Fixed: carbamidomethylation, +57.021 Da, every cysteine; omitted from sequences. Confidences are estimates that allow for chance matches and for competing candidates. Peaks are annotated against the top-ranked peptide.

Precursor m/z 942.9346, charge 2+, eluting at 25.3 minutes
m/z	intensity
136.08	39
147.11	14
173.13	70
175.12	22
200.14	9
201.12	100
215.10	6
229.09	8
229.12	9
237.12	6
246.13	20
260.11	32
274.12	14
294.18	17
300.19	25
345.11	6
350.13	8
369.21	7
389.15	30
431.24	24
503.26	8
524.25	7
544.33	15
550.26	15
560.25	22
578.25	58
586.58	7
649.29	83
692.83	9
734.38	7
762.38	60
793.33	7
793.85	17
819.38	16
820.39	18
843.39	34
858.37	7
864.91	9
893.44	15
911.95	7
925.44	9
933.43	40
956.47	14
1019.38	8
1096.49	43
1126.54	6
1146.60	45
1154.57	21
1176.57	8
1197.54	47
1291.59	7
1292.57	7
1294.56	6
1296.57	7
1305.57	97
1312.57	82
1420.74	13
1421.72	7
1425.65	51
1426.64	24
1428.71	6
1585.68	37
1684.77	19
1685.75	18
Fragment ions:
147.11	y1
294.18	y2
431.24	y3
544.33	y4
819.38	y6
933.43	y7
1096.49	y8
1197.54	y9
1312.57	y10
1425.65	y11
1585.68	y12
793.33	y12^2
201.12	b2
300.19	b3
1294.56	y10-H2O
173.13	a2
229.12	LD internal
246.13	CL-CO internal
260.11	VC internal
274.12	CL internal
389.15	CLD internal
136.08	Y immonium
ID: TVVCLDTYNCDLHFK
Est. probability: 0.99
Also possible: nothing close
Mods: only the fixed ones; Chemical formula: C82H125N21O26S2; Share of listed intensity explained: 49%; Taxon: Homo sapiens; Residues the ladder does not order: T1-V2, C10-D11

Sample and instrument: Sample species: Homo sapiens. The sample: run type: fraction series; strain: Hep3B; material: cells; health: hepatocellular carcinoma; method: Q Exactive, data-dependent LC-MS/MS; fraction: fraction 22. Fragmentation method: HCD.